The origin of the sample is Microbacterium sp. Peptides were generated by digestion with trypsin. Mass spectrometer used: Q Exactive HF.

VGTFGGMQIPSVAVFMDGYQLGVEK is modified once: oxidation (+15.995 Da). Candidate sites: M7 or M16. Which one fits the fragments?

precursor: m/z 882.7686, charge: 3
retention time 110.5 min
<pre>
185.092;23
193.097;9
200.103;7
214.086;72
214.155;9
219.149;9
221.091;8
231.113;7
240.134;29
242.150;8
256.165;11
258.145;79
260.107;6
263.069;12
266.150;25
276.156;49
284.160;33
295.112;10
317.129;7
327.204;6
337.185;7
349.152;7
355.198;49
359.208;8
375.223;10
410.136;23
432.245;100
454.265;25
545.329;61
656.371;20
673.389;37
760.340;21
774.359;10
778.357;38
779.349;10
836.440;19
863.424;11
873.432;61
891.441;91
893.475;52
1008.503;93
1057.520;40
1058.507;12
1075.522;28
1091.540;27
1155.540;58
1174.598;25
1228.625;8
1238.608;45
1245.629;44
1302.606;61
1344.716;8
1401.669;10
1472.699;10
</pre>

Localized to M16: VGTFGGMQIPSVAVFM(+15.99)DGYQLGVEK. Looking at b_9 at 891.441, y_10 at 1155.540 and y_11 at 1302.606, the match is with M16, not with M7.

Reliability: confident
Identified fragments: internal-PS (185.092), internal-GY-CO (193.097), internal-QI-CO (214.155), internal-GY (221.091), b_3-H2O (240.134), internal-QI (242.150), b_3 (258.145), internal-MQ (260.107), internal-M(+15.99)D (263.069), internal-PSV-H2O (266.150), y_2 (276.156), internal-PSV (284.160), internal-FM(+15.99) (295.112), internal-GMQ (317.129), internal-GYQ (349.152), internal-PSVA (355.198), y_3 (375.223), internal-FM(+15.99)D (410.136), y_4 (432.245), internal-PSVAV (454.265), y_5 (545.329), y_6-NH3 (656.371), y_6 (673.389), b_8-H2O (760.340), b_8 (778.357), y_7 (836.440), b_9-H2O (873.432), b_9 (891.441), y_8 (893.475), y_9 (1008.503), b_11-H2O (1057.520), b_11-NH3 (1058.507), b_11 (1075.522), y_10-CH4SO (1091.540), y_10 (1155.540), b_12 (1174.598), b_13-NH3 (1228.625), y_11-CH4SO (1238.608), b_13 (1245.629), y_11 (1302.606), b_14 (1344.716), y_12 (1401.669), y_13 (1472.699)